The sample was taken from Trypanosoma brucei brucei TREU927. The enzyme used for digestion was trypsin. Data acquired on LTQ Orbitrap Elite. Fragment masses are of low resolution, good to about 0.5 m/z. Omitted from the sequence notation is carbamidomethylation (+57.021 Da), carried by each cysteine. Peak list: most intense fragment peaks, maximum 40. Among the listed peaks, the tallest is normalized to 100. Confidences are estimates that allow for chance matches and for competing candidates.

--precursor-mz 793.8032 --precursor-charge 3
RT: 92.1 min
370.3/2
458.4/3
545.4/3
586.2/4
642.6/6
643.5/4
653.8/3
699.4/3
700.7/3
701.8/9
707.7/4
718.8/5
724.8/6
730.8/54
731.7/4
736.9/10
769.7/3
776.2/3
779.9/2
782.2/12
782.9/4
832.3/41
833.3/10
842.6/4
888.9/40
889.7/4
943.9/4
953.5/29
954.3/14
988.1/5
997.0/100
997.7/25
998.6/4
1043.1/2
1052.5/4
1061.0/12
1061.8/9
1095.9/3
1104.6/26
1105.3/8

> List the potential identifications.
TASQSELPALLVILTSLPELKR
Confidence: near certain, 99%

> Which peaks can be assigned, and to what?
545.4 [y4]; 586.2 [b6-H2O]; 642.6 [y5]; 699.4 [b7-H2O]; 736.9 [y20³⁺]; 769.7 [b15²⁺]; 832.3 [y15²⁺]; 842.6 [y7]; 888.9 [y16²⁺]; 953.5 [y17²⁺]; 997.0 [y18²⁺]; 1061.0 [y19²⁺]; 1104.6 [y20²⁺]